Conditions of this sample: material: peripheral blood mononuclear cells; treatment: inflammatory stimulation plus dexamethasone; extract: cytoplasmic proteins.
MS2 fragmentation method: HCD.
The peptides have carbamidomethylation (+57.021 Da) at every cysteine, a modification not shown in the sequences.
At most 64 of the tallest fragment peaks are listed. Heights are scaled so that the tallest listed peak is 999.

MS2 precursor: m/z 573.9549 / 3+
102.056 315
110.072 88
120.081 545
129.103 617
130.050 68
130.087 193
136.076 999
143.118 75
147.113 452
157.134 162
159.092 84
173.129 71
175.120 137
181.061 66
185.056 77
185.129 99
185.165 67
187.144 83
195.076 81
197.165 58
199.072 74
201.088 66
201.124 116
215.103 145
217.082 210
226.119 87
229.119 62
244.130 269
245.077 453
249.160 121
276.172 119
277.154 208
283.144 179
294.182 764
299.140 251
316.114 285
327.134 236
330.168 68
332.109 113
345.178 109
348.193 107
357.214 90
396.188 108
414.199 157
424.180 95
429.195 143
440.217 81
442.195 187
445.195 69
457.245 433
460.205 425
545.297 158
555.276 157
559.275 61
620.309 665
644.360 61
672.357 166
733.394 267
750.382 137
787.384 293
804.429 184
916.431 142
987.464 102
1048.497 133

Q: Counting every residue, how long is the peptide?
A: 14 residues in total.

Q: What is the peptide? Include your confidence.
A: KDTDIVDEAIYYFK
Posterior probability: 99%

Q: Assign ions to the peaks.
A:
m/z 147.113: y1
m/z 294.182: y2
m/z 457.245: y3
m/z 620.309: y4
m/z 733.394: y5
m/z 804.429: y6
m/z 1048.497: y8
m/z 244.130: b2
m/z 345.178: b3
m/z 460.205: b4
m/z 672.357: b6
m/z 787.384: b7
m/z 916.431: b8
m/z 987.464: b9
m/z 129.103: y1-H2O
m/z 130.087: y1-NH3
m/z 276.172: y2-H2O
m/z 277.154: y2-NH3
m/z 440.217: y3-NH3
m/z 226.119: b2-H2O
m/z 442.195: b4-H2O
m/z 555.276: b5-H2O
m/z 644.360: a6
m/z 157.134: AI-CO internal
m/z 185.129: AI internal
m/z 199.072: DT-H2O internal
m/z 201.088: EA internal
m/z 201.124: DI-CO internal
m/z 215.103: VD internal
m/z 217.082: DT internal
m/z 229.119: DI internal
m/z 245.077: DE internal
m/z 299.140: YY-CO internal
m/z 316.114: DEA internal
m/z 327.134: YY internal
m/z 330.168: TDI internal
m/z 332.109: DTD internal
m/z 348.193: AIY internal
m/z 445.195: DTDI internal
m/z 102.056: imm E
m/z 120.081: imm F
m/z 136.076: imm Y

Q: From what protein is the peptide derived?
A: Actin-related protein 2/3 complex subunit 3 (ARPC3, O15145), residues 37 to 50.